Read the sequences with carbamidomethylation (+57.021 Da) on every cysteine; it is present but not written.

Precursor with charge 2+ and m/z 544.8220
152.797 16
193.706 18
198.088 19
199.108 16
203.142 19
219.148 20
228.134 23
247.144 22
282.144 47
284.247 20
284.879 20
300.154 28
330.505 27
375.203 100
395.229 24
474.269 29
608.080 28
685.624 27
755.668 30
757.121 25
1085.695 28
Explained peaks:
y2	203.142
b2	247.144
b3	375.203
b4	474.269
a2	219.148
internal PTT-H2O	282.144
internal PTT	300.154
Call: FVQVPTTLLA [leaning, 70%]
Precursor neutral mass: 1087.629 Da

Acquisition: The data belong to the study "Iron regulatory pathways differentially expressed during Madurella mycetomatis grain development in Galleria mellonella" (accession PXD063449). Species sampled: Madurella mycetomatis. The sample: strain: MM55; material: mycelia; treatment: iron limitation; time: 7 days; medium: iron-deplete yeast nitrogen base with glucose and glutamine, pH 6.5; extract: SDS lysate, FASP tryptic digest. Cleaved with trypsin. Instrument = Q Exactive; fragmentation = HCD.